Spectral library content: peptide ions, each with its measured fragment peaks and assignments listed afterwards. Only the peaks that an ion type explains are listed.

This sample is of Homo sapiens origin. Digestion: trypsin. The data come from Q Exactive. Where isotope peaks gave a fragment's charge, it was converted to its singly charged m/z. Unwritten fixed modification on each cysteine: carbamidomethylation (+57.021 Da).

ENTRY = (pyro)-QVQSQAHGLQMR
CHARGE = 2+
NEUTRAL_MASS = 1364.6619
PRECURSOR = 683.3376
# mass,Relative,Annotation
741.383,100,y6+
604.323,95,y5+
812.419,74,y7+
339.166,60,b3+
1027.509,42,y9+
183.113,25,a2+
940.477,22,y8+
408.187,17,b4-H2O+
211.108,16,b2+
434.219,16,y3+
426.198,15,b4+
198.087,11,int(QS-H2O)
216.098,11,int(QS)
547.298,10,y4+
923.456,9,y8-NH3+
306.159,9,y2+
625.296,8,b6+
724.351,7,y6-NH3+
819.369,7,b8+
209.102,7,int(AH)
228.134,7,int(VQ)
242.150,5,int(LQ)
436.233,5,int(HGLQ)
1010.488,5,y9-NH3+
289.133,4,y2-NH3+
795.398,4,y7-NH3+
417.192,4,y3-NH3+
932.455,4,b9+
443.226,3,int(VQSQ)
195.089,3,int(HG)
299.172,3,int(GLQ)
536.247,3,b5-H2O+
266.125,3,int(AHG)
311.171,3,a3+
308.170,3,int(HGL)
569.775,3,y10-NH3++
398.202,3,y7-NH3++
How sure: very strong